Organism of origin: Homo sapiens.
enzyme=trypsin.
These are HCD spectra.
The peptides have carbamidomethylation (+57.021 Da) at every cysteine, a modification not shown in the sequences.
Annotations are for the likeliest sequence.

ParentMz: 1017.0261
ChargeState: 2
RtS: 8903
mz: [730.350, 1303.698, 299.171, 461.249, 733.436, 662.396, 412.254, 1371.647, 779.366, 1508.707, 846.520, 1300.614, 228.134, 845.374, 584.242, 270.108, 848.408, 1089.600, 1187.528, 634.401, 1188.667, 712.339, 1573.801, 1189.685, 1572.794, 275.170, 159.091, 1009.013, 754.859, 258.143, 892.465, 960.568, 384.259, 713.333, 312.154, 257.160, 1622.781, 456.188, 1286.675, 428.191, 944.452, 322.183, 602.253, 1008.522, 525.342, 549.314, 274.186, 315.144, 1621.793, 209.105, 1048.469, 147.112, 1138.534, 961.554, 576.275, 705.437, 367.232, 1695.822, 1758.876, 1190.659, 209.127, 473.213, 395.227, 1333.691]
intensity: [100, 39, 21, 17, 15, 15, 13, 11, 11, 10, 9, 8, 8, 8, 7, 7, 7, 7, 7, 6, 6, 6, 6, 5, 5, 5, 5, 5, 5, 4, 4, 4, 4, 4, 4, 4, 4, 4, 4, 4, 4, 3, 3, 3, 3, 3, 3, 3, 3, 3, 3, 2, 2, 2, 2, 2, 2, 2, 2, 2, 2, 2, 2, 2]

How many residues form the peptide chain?
18 amino acid residues.

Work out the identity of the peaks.
mz,ion
147.11,y1
159.09,immonium W
209.11,int. HA
228.13,b2
257.16,y2-H2O
258.14,y2-NH3
270.11,int. DPG
275.17,y2
299.17,b3
312.15,int. VDP
315.14,int. WQ
384.26,a4
395.23,b4-NH3
412.25,b4
456.19,int. PGDW
461.25,y3
525.34,b5
576.28,y4
584.24,int. PGDWQ
634.40,a6
662.40,b6
705.44,a7
712.34,y6-H2O
730.35,y6
733.44,b7
754.86,y13^2+
845.37,y7
846.52,b8
944.45,y8
960.57,b9
1089.60,b10
1187.53,y10
1188.67,b11
1286.68,b12-NH3
1300.61,y11
1303.70,b12
1371.65,y12
1508.71,y13
1572.79,b15
1573.80,b15 isotope
1621.79,y14
1758.88,b16

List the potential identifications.
LNALLHALNEVDPGDWQK (confident)

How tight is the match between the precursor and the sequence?
The calculated value is m/z 1017.0262, and the resulting error is -0.1 ppm.

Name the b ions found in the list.
b2, b3, b4, b5, b6, b7, b8, b9, b10, b11, b12, b15 and b16.